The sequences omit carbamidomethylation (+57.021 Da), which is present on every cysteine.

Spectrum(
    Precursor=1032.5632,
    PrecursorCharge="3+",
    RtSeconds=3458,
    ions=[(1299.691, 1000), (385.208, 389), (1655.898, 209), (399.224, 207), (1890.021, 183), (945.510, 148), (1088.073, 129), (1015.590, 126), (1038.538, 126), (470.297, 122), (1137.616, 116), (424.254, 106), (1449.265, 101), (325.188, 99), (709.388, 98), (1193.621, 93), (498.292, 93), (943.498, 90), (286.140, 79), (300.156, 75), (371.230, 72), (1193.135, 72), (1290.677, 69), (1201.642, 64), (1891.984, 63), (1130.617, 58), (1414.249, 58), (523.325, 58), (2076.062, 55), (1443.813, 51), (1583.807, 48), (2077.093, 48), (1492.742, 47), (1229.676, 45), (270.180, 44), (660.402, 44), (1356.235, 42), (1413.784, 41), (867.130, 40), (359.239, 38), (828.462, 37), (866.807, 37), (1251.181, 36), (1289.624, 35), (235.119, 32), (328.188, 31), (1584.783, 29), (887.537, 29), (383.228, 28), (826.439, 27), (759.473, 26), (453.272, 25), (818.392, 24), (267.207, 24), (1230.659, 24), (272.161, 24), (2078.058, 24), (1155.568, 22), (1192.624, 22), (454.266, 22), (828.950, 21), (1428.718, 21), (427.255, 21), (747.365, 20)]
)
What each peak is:
  235.119 internal PH
  270.180 b(3)
  272.161 internal SIA
  286.140 internal VAD
  300.156 internal ADI
  325.188 internal PVQ
  328.188 internal LVD
  359.239 y(3)
  371.230 y(7)-H2O++
  385.208 b(4)
  399.224 internal VADI
  424.254 internal PVQV
  470.297 a(5)
  498.292 b(5)
  523.325 internal PVQVV
  660.402 y(6)
  759.473 y(7)
  828.462 y(15)++
  887.537 y(8)
  945.510 y(17)++
  1015.590 y(9)
  1038.538 y(19)++
  1088.073 y(20)++
  1130.617 y(10)
  1137.616 y(21)++
  1192.624 y(22)-H2O++
  1193.135 y(22)-NH3++
  1201.642 y(22)++
  1229.676 y(11)
  1251.181 y(23)++
  1290.677 y(24)-H2O++
  1299.691 y(24)++
  1356.235 y(25)++
  1443.813 y(13)
  1449.265 y(27)++
  1655.898 y(15)
  1890.021 y(17)
  2076.062 y(19)
Assignment: VVADIPVQVVGEPHPDTLVDQQVTSIALR (prob. 99%)
PTMs: none; Precursor error: +0.5 ppm; Matched intensity: 80%; Backbone bonds with an ion: 19 of 28; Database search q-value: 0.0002; Organism: Frankia alni

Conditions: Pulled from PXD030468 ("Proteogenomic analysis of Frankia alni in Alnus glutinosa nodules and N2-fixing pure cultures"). Organism(s): Frankia alni. Proteins were proteolysed with trypsin. What were the spectra measured on? Q Exactive HF.